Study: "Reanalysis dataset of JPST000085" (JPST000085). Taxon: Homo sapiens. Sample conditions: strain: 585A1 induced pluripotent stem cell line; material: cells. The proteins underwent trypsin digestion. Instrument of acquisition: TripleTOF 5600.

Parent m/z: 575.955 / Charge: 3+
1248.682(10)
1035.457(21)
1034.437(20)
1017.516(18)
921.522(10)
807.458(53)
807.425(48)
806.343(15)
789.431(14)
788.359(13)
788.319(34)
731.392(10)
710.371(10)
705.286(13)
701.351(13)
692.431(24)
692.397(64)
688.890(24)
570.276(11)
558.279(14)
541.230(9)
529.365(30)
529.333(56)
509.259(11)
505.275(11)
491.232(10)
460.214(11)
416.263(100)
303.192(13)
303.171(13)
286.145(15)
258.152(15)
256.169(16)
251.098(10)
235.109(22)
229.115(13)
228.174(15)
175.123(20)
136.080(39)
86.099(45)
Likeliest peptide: VAEC(cam)STGTLDYILQR (probable)
Formula: C73H120N20O26S
Calculated mass: 1724.8403 Da
From protein: Alpha-ketoglutarate-dependent dioxygenase FTO (FTO, Q9C0B1)
Position in protein: 323-337
Observed mass: 1724.843 Da
Order taken from the database: V1-G7, Q14-R15
Ion assignments: 416.26 = y3, 692.40 = y5, 529.33 = y4, 807.43 = y6, 86.10 = imm L/I, 788.32 = b8-18, 1034.44 = b10, 806.34 = b8, 286.15 = y2-17, 789.43 = y6-18, 303.17 = y2, 705.29 = b7, 570.28 = parent-17^3+, 1248.68 = y11-18